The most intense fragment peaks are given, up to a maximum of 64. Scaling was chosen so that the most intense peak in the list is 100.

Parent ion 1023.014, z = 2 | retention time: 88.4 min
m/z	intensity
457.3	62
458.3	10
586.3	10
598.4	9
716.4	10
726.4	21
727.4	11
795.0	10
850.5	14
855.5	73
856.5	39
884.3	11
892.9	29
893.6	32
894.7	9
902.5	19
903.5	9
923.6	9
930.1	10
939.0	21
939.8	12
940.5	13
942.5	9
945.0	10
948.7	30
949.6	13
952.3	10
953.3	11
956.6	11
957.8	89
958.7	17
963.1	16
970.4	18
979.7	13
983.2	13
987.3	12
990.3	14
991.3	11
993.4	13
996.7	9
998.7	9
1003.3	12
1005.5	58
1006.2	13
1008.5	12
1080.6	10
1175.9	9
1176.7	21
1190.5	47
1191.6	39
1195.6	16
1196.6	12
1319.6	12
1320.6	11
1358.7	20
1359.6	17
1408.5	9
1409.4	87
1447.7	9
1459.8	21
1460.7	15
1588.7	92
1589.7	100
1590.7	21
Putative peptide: AARVSIQEPQDYTEPVEL - confident
Formula: C89H141N23O32; Monoisotopic mass: 2044.0113 Da; Matched intensity: 53%; Bond coverage: 9 of 17; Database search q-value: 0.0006; Source protein: Roundabout homolog 4 (ROBO4, Q8WZ75); Residues: 220-237; Measured neutral mass: 2044.013 Da; Specificity: one end was not made by the enzyme; Order taken from the database: A1-I6, P9-Q10, P15-E17
Peaks accounted for:
- 457.3: y4
- 458.3: y4 M+1
- 586.3: y5
- 598.4: b6
- 726.4: b7
- 727.4: b7 M+1
- 850.5: y7
- 855.5: b8
- 856.5: b8 M+1
- 957.8: b17^2+
- 1080.6: b10
- 1190.5: y10
- 1191.6: y10 M+1
- 1195.6: b11
- 1196.6: b11 M+1
- 1319.6: y11
- 1320.6: y11 M+1
- 1358.7: b12
- 1359.6: b12 M+1
- 1447.7: y12
- 1459.8: b13
- 1460.7: b13 M+1
- 1588.7: b14
- 1589.7: b14 M+1

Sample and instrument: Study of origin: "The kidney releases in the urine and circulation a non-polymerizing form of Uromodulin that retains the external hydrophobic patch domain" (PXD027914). Biological source: Homo sapiens. Recorded for this sample: method: Orbitrap Fusion Lumos, chymotrypsin digest, CID. For digestion, chymotrypsin was used. The fragmentation method was CID. Low-resolution MS/MS; allow 0.5 m/z on fragment masses.